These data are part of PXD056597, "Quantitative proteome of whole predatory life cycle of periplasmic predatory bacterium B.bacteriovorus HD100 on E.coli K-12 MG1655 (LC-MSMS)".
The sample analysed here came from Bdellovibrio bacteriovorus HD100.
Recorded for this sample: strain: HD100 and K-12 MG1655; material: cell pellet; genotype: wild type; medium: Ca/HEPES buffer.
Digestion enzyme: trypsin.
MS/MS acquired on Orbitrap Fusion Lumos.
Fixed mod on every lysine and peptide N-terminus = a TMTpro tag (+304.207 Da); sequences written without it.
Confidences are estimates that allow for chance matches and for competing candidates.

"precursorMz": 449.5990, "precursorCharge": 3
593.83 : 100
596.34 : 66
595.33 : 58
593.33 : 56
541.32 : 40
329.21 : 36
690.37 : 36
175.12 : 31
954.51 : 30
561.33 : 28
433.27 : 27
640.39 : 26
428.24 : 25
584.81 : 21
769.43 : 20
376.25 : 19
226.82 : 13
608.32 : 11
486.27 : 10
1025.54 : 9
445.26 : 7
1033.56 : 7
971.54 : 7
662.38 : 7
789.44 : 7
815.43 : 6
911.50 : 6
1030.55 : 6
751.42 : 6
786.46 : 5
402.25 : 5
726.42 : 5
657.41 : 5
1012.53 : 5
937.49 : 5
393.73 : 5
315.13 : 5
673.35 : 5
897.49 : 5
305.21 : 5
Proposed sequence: AGQEVLNRR (99%)
Modifications: only the fixed ones; Chemical formula: C50[13C]7H100N18[15N]2O17; Calculated mass: 1345.7751 Da; Intensity explained: 50%; Bonds covered: 7 of 8; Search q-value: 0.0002; Protein: Large ribosomal subunit protein bL34 (rpmH, A0A150WQE0); Protein positions: 26-34
Marked peaks:
y4-NH3	541.32
y5++	329.21
b4	690.37
y1	175.12
y8-NH3	954.51
b3	561.33
b2	433.27
y5-NH3	640.39
y3-NH3	428.24
y6-NH3	769.43
b1	376.25
y8++	486.27
y3	445.26
y8	971.54
a4	662.38
b5	789.44
y6	786.46
y5	657.41
y6++	393.73
int GQE	315.13
b4-NH3	673.35
y7-NH3	897.49
tag ion	305.21